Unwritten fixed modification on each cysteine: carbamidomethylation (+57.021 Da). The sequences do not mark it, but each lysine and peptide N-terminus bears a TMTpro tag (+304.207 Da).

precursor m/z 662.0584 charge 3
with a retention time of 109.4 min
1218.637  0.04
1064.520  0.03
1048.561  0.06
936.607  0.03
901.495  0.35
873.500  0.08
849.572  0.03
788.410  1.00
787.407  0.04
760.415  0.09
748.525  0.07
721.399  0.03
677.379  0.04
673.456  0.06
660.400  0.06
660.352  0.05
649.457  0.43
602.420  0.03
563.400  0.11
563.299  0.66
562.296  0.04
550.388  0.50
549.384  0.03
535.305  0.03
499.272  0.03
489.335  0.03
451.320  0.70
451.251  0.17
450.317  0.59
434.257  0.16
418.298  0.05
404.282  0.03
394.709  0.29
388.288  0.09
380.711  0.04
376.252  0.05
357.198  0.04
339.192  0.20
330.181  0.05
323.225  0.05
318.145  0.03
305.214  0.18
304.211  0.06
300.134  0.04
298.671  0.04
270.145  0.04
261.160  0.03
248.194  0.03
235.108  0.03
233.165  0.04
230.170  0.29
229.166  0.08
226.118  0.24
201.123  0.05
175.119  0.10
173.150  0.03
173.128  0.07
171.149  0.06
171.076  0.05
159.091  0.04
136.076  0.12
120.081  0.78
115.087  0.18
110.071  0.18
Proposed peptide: EEPQLFSTVVVK, probability 0.99
Mods: only the fixed ones; Elemental formula: C79[13C]14H152N16[15N]4O26; Calculated mass: 1983.1538 Da; Error: -0.2 ppm; Source protein: Protocadherin Fat 1 (FAT1, Q14517); Precursor neutral mass: 1983.153 Da
Fragment assignments:
immonium F	120.08
internal-TV-CO	173.13
internal-TV	201.12
internal-PQ	226.12
internal-LF-CO	233.17
internal-FS	235.11
internal-LF	261.16
whole tag	305.21
b1	434.26
y1	451.32
a2	535.31
y2	550.39
b2	563.30
y3	649.46
b3	660.35
y4	748.53
a4	760.42
b4	788.41
y5	849.57
a5	873.50
b5	901.50
y6	936.61
b6	1048.56
b8-H2O	1218.64

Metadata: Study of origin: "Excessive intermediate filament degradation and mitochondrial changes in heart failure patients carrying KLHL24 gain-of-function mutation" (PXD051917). Organism: Homo sapiens. Proteins were proteolysed with trypsin. The peptide ions were fragmented by HCD; the mass spectrometer was Orbitrap Exploris 480.